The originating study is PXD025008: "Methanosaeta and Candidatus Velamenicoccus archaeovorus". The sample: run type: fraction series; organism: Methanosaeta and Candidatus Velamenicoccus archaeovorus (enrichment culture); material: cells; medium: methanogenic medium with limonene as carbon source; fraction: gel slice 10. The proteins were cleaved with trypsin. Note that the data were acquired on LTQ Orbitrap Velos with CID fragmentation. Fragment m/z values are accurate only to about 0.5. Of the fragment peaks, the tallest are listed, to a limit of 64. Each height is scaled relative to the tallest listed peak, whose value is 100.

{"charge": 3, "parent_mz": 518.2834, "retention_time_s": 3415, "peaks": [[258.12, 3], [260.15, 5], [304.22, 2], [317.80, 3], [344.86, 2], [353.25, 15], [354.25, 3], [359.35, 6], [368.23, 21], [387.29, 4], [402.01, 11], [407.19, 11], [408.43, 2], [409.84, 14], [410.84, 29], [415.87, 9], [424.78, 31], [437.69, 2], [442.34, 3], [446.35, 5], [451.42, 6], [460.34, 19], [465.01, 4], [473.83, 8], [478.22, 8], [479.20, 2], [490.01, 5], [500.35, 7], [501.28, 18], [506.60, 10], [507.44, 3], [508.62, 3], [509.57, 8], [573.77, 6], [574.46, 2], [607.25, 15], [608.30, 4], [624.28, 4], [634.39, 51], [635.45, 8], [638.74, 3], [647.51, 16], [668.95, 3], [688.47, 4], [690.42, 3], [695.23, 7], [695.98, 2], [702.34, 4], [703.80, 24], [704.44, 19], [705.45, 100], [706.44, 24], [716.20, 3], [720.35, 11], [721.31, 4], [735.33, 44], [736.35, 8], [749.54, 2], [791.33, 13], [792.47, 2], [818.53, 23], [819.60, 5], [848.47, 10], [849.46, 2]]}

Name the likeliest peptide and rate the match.
KEGYEQIANIFIK
Probability correct: 99%

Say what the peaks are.
y2 at 260.15; y3 at 407.19; y5 at 634.39; y6 at 705.45; y6++ at 353.25; y7 at 818.53; y7++ at 409.84; y8++ at 473.83; b2 at 258.12; b4 at 478.22; b5 at 607.25; b6 at 735.33; b6++ at 368.23; b7 at 848.47; b7++ at 424.78; b8++ at 460.34; b10++ at 573.77; b11++ at 647.51; b7-H2O++ at 415.87; b12++ or y12-H2O++ at 703.80; b4 isotope at 479.20; b5 isotope at 608.30; y5 isotope at 635.45; y6 isotope at 706.44; b6 isotope at 736.35; y7 isotope at 819.60; b7 isotope at 849.46

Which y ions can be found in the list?
y2, y3, y5, y6, y7 and y8.

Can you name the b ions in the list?
b2, b4, b5, b6, b7, b8, b10 and b11.

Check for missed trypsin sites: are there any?
Cleavage did not occur after K1; the total is 1.

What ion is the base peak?
m/z 705.45 is assigned as y6, that is, the last 6 residues (ANIFIK), charge 1+.